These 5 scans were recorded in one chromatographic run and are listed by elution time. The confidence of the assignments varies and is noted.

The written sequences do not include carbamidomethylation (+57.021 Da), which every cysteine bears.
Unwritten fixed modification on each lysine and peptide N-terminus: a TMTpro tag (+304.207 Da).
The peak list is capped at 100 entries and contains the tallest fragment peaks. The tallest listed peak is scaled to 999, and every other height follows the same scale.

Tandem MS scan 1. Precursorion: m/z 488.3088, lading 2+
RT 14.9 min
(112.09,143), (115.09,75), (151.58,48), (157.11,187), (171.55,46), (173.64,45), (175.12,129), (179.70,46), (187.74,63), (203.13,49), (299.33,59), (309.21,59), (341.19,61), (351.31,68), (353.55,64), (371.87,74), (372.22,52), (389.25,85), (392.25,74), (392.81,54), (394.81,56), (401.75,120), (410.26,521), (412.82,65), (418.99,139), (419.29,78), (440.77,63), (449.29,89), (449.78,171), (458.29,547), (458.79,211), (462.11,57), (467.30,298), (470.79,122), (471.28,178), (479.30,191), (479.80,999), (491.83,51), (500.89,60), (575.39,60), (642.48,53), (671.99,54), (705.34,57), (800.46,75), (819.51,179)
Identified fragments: no assignments
Proposed peptides: unknown

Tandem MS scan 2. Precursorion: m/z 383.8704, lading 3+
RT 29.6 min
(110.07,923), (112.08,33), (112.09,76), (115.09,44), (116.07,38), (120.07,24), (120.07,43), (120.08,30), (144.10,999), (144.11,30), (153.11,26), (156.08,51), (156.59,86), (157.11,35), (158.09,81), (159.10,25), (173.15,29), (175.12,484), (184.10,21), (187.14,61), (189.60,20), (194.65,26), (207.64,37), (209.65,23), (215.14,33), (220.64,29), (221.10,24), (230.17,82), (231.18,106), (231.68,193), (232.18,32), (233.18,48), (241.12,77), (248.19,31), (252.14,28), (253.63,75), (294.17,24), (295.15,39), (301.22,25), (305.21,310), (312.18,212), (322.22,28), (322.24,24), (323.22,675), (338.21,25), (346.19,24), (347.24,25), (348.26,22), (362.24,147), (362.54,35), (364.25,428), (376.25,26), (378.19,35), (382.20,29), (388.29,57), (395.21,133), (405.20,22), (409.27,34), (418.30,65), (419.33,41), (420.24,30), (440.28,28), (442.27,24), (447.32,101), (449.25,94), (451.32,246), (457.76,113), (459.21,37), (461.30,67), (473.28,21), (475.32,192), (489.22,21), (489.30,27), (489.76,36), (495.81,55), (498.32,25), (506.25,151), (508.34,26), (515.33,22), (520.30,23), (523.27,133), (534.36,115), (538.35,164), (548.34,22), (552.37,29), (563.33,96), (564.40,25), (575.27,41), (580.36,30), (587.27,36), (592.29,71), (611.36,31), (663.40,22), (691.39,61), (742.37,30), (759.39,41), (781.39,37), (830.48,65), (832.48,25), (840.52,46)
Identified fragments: no assignments
Proposed peptides: no reliable match

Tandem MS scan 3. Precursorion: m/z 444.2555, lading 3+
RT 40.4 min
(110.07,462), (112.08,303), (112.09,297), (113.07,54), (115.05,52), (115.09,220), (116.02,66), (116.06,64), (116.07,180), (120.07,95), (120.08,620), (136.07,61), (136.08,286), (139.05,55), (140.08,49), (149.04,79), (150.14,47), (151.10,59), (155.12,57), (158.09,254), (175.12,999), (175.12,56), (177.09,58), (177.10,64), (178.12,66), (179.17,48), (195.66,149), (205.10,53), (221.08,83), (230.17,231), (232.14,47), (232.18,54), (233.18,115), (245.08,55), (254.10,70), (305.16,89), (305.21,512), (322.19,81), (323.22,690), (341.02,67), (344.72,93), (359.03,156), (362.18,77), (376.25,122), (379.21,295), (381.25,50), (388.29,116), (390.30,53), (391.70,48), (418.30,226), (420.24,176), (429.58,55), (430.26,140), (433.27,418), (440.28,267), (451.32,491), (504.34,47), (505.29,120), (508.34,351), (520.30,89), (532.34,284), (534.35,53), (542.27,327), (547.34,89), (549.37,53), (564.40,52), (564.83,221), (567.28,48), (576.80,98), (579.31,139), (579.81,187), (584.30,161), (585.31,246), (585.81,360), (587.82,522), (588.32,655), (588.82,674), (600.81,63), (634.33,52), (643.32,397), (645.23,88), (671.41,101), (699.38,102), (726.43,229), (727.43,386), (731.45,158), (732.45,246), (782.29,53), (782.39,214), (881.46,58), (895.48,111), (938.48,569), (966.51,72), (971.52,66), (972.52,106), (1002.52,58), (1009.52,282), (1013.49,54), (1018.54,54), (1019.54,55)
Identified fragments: y1 (175.12), y2 (322.19), y3 (379.21), y4 (542.27), y5 (643.32), b1 (376.25), b2 (433.27), b3 (532.34), b4^2+ (344.72), b7^2+ (505.29), y1-NH3 (158.09), y2-NH3 (305.16), y3-NH3 (362.18), y6-NH3 (782.39), y6-NH3^2+ (391.70), y7-NH3 (881.46), y8-NH3 (938.48), b4-NH3 (671.41), a3 (504.34), imm R-NH3 (112.09), imm F (120.08), imm Y (136.08), cleaved tag (305.21)
Proposed peptides:
- AGVRTYGFR (99%)

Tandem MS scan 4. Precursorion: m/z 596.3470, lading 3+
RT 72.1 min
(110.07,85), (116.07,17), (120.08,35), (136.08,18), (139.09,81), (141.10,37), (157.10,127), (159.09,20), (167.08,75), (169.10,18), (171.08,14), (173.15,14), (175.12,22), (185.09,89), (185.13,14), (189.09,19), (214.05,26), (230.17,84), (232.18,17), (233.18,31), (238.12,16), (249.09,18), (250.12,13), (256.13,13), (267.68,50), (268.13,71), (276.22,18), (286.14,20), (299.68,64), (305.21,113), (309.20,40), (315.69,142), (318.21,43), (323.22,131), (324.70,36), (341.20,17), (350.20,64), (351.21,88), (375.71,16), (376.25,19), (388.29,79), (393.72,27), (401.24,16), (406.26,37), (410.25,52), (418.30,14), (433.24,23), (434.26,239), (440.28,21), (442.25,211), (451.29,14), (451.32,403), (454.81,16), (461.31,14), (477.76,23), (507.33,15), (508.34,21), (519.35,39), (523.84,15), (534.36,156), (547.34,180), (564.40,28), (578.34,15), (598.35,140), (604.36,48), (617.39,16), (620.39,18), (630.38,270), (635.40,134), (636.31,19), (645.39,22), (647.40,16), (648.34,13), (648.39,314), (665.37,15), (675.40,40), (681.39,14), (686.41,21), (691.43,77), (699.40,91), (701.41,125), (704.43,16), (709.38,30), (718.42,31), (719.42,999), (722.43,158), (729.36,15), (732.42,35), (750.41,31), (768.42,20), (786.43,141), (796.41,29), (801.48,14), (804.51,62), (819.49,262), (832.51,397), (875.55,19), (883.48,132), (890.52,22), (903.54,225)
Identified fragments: y1 (451.32), y2 (598.35), y2^2+ (299.68), y3 (699.40), y3^2+ (350.20), y4 (786.43), y4^2+ (393.72), y5 (883.48), y5^2+ (442.25), y6^2+ (477.76), b1 (434.26), b2 (547.34), b3 (648.39), b4 (719.42), b5 (832.51), b6 (903.54), y2-CH4SO (534.36), y2-CH4SO^2+ (267.68), y3-CH4SO (635.40), y3-H2O (681.39), y3-CH4SO^2+ (318.21), y3-H2O^2+ (341.20), y4-CH4SO (722.43), y4-H2O (768.42), y5-CH4SO (819.49), y5-CH4SO^2+ (410.25), y5-H2O^2+ (433.24), y6-CH4SO (890.52), b3-H2O (630.38), b4-H2O (701.41), a1 (406.26), a2 (519.35), a3 (620.39), a4 (691.43), a5 (804.51), a6 (875.55), internal-AP-CO (141.10), internal-PS-CO (157.10), internal-PS-H2O (167.08), internal-AP (169.10), internal-ST-H2O (171.08), internal-PS (185.09), internal-AL (185.13), internal-ST (189.09), internal-APS-H2O (238.12), internal-TM[+15.9949] (249.09), internal-APS (256.13), internal-PST-H2O (268.13), internal-PST (286.14), cleaved tag (305.21)
Proposed peptides:
- EITALAPSTM[+15.9949]K at M+1 (90%)

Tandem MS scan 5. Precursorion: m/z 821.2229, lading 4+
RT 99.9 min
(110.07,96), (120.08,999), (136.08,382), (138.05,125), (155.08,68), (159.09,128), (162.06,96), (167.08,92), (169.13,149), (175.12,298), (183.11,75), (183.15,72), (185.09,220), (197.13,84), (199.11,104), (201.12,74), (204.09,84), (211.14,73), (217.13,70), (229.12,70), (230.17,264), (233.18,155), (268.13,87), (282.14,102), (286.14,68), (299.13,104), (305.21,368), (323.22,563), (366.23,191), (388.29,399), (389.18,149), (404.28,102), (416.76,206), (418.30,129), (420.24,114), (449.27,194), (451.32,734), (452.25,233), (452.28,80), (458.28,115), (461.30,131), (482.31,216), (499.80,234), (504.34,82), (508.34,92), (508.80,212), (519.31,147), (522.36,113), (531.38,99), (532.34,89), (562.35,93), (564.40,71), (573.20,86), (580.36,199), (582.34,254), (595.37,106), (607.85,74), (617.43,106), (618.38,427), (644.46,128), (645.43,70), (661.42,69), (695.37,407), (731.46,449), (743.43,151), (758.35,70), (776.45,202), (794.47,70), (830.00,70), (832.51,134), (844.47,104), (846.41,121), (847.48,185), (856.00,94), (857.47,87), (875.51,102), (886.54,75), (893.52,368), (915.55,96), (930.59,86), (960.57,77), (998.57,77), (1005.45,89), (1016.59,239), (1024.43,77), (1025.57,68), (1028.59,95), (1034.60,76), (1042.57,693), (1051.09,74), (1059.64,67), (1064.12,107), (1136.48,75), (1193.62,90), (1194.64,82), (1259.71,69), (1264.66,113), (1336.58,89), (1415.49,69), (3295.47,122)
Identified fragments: y1 (451.32), y2 (580.36), y3 (743.43), y4 (844.47), y6 (1042.57), y9^2+ (830.00), y10^2+ (886.54), y13^2+ (1051.09), b1 (420.24), b2 (519.31), b3 (618.38), b4 (731.46), b5 (832.51), b7 (1034.60), b13^2+ (1028.59), b14^2+ (1064.12), y2-H2O (562.35), b6-H2O (915.55), b7-H2O (1016.59), internal-IKA (617.43), internal-DIK (661.42), internal-DDIK (776.45), imm F (120.08), imm Y (136.08), cleaved tag (305.21)
Proposed peptides:
- DVVLTTTFVDDIKALPTTYEK (99%)

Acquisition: Material from Homo sapiens was analysed. Cleaved with trypsin. Instrument = Orbitrap Exploris 480; fragmentation = HCD.